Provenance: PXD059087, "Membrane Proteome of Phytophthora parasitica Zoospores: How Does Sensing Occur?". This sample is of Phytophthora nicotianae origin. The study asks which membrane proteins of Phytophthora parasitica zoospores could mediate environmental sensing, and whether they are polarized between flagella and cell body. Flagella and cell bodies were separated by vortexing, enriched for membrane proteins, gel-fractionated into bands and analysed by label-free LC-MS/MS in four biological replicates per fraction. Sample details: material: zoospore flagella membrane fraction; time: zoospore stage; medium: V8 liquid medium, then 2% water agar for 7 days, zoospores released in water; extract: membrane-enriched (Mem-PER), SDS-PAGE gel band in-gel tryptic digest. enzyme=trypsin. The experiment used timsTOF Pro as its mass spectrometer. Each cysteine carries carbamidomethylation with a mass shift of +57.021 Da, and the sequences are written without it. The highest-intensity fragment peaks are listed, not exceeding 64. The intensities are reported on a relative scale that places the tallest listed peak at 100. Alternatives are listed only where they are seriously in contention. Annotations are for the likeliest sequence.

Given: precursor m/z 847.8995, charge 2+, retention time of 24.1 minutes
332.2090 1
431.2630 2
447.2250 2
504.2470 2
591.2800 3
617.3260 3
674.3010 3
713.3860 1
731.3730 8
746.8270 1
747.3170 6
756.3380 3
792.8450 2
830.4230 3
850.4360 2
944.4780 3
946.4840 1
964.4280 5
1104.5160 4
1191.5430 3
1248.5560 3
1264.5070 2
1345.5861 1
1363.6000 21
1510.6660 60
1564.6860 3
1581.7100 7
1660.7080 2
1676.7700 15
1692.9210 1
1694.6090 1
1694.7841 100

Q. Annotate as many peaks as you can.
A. 431.26 [y(4)]; 447.23 [b(4)]; 504.25 [b(5)]; 591.28 [b(6)]; 617.33 [y(6)]; 731.37 [y(7)]; 746.83 [y(14)-18^2+]; 747.32 [y(14)-17^2+]; 944.48 [y(9)]; 964.43 [b(9)]; 1104.52 [y(10)]; 1191.54 [y(11)]; 1248.56 [y(12)]; 1345.59 [y(13)-18]; 1363.60 [y(13)]; 1510.67 [y(14)]; 1564.69 [y(15)-17]; 1581.71 [y(15)]; 1694.78 [precursor]

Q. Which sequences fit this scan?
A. LAFN(deam)GSCNVNGELNGK
Confidence: 99%

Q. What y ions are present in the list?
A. y4, y6, y7, y9, y10, y11, y12, y13, y14 and y15.